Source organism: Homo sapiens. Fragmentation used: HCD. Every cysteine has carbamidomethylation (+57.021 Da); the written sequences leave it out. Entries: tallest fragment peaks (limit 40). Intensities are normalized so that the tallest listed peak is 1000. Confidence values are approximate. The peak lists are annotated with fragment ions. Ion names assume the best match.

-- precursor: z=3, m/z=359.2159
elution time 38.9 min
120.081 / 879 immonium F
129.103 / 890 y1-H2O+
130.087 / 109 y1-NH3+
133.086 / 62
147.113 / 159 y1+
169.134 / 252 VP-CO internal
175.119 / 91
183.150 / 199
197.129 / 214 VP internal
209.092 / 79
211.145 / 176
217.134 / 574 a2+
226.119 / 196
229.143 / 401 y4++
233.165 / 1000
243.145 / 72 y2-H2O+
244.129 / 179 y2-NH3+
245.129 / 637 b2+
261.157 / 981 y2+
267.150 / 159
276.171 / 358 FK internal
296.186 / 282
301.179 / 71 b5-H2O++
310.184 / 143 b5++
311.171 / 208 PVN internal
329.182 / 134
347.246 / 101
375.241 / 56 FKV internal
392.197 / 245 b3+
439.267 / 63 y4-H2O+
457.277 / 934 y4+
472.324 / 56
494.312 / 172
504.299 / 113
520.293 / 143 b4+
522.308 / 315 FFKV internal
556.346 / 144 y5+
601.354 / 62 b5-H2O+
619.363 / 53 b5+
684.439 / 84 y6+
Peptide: PFFKVPVNK
Match confidence: 99%
Other candidates: none in contention
Modifications: none
Formula: C54H82N12O11
Calculated mass: 1074.6226 Da
Taxon: Homo sapiens
Measured neutral mass: 1074.626 Da
Residues the ladder does not order: P1-F2, P6-V7